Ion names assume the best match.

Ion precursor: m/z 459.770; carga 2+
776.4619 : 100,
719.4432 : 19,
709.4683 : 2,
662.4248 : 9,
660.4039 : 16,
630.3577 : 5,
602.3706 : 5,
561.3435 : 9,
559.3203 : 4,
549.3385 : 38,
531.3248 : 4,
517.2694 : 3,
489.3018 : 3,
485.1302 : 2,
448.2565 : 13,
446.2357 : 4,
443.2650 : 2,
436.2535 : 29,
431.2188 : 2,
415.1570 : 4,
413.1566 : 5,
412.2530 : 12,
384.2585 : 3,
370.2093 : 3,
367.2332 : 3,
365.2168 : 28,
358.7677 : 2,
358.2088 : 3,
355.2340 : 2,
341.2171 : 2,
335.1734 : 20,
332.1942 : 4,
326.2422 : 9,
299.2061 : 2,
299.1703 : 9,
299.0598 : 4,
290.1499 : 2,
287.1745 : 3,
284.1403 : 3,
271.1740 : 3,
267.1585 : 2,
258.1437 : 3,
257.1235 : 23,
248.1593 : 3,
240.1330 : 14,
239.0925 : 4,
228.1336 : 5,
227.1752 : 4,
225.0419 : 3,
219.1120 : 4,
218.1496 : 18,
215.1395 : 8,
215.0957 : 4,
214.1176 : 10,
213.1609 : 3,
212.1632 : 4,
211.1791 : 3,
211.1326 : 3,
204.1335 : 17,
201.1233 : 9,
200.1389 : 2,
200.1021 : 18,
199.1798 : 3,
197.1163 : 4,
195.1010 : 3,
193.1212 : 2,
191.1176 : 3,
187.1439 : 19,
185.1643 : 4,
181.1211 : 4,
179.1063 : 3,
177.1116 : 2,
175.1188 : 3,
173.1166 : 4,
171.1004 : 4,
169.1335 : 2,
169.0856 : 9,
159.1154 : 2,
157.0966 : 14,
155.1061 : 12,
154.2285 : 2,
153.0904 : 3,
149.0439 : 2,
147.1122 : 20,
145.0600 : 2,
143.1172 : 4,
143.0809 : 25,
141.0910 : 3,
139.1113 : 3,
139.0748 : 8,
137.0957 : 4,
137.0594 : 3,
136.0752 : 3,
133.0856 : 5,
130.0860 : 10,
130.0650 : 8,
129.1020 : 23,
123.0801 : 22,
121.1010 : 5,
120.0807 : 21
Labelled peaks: 147.1122 is y(1), 218.1496 is y(2), 365.2168 is y(3), 436.2535 is y(4), 549.3385 is y(5), 662.4248 is y(6), 719.4432 is y(7), 776.4619 is y(8), 143.0809 is b(1), 200.1021 is b(2), 257.1235 is b(3), 370.2093 is b(4), 129.1020 is y(1)-H2O, 130.0860 is y(1)-NH3, 200.1389 is y(2)-H2O, 201.1233 is y(2)-NH3, 191.1176 is internal-AF-CO, 199.1798 is internal-LL-CO, 219.1120 is internal-AF, 227.1752 is internal-LL, 228.1336 is internal-GGL, 290.1499 is internal-AFA, 332.1942 is internal-LAF, 341.2171 is internal-GGLL, 355.2340 is internal-GLLA, 120.0807 is F immonium
Putative peptide: [Carbamyl]-VGGLLAFAK
Assignment confidence: 0.90
Could also be: none
Calculated mass: 917.5335 Da
Explained intensity: 51%
Bonds covered: 8 of 8
Protein match: DNA polymerase delta catalytic subunit (POLD1, P28340)
Organism: Homo sapiens
Precursor neutral mass: 917.525 Da
Stretches of unproven order: none

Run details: The origin of the sample is Homo sapiens. Conditions of this sample: run type: fraction series; strain: HEK293; material: cells; dose: 1 mg peptide; fraction: 04. Digest: trypsin. Fragmentation method: HCD.